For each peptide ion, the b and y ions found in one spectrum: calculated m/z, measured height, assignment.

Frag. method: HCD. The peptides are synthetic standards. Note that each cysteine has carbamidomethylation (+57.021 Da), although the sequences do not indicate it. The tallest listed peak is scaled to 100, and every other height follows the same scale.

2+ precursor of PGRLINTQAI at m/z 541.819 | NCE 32
132.102	57	y1
155.081	4	b2
203.139	60	y2
269.179	3	b5(2+)
311.183	14	b3
326.200	25	b6(2+)
331.198	6	y3
376.724	43	b7(2+)
424.267	15	b4
432.245	45	y4
440.754	100	b8(2+)
476.272	36	b9(2+)
537.351	52	b5
651.394	84	b6
752.441	56	b7
880.500	96	b8
951.537	34	b9
985.579	6	y9

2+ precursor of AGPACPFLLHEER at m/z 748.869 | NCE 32
175.119	5	y1
226.119	15	b3
297.156	14	b4
304.162	6	y2
433.204	5	y3
457.186	10	b5
520.780	6	y8(2+)
570.263	15	y4
600.795	12	y9(2+)
636.314	1	y10(2+)
683.347	11	y5
684.840	15	y11(2+)
713.351	5	y12(2+)
796.431	8	y6
814.392	1	b8
927.476	1	b9
943.500	7	y7
1040.552	100	y8
1064.535	1	b10
1200.583	22	y9
1271.620	7	y10

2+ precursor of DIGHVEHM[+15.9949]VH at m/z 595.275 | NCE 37
156.077	100	y1
229.118	5	b2
255.145	12	y2
394.688	9	b7(2+)
402.181	6	y3
423.199	26	b4
452.708	6	y7(2+)
468.206	5	b8(2+)
481.219	8	y8(2+)
522.267	11	b5
537.761	2	y9(2+)
539.240	7	y4
651.310	11	b6
668.282	7	y5
767.350	8	y6
788.369	10	b7
904.409	1	y7
935.404	5	b8
961.431	3	y8
1034.472	2	b9